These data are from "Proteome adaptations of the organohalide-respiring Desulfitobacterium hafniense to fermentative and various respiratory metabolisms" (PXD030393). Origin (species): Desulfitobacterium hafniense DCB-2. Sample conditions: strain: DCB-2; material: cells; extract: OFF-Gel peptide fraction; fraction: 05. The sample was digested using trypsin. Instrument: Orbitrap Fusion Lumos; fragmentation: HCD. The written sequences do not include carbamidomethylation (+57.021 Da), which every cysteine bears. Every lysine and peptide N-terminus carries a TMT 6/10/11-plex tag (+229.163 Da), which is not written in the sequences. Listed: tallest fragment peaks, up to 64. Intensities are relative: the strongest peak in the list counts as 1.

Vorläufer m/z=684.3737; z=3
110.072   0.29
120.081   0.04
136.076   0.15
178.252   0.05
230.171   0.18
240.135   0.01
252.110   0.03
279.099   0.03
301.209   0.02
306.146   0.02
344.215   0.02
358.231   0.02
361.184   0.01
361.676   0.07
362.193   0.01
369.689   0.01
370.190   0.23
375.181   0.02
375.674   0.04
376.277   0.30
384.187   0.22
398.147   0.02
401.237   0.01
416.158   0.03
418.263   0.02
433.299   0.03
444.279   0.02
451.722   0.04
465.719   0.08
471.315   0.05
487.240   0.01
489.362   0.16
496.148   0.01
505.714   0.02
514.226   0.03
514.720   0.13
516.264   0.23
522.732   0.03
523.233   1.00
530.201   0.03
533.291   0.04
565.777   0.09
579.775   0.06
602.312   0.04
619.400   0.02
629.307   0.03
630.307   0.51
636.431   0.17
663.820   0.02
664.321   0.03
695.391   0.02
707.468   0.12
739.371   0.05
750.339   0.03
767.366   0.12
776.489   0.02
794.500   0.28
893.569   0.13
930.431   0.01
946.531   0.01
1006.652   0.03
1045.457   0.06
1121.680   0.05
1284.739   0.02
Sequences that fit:
#1 NGDNHYDIVSAFIK | 99%
Mods: only the fixed ones; Formula: C87[13C]8H145N21[15N]2O27; Mass error: +5.0 ppm; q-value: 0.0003; From protein: Replication-associated recombination protein A (Dhaf_3583, B8FQR3); Protein's organism: Desulfitobacterium hafniense; Precursor neutral mass: 2050.099 Da
Fragment annotation: y1 +K = 376.277, y2 +I = 489.362, y3 +F = 636.431, y4 +A = 707.468, y5 +S = 794.500, y6 +V = 893.569, y7 +I = 1006.652, y8 +D = 1121.680, y9 +Y = 1284.739, b1 +N = 344.215, b2 +G = 401.237, b3 +D = 516.264, b4 +N = 630.307, b5 +H = 767.366, b5²⁺ = 384.187, b6 +Y = 930.431, b6²⁺ = 465.719, b7 +D = 1045.457, b7²⁺ = 523.233, b8²⁺ +I = 579.775, b9²⁺ +V = 629.307, y3-NH3 = 619.400, y5-H2O = 776.489, b5-NH3 = 750.339, b5-H2O²⁺ = 375.181, b5-NH3²⁺ = 375.674, b7-H2O²⁺ = 514.226, b7-NH3²⁺ = 514.720, b10-H2O²⁺ = 663.820, a4 = 602.312, a5 = 739.371, internal NH = 252.110, internal YD = 279.099, internal SAF = 306.146, internal HYD = 416.158, internal DNHY = 530.201, H immonium = 110.072, F immonium = 120.081, Y immonium = 136.076, whole tag = 230.171, b10-H2O²⁺ isotope = 664.321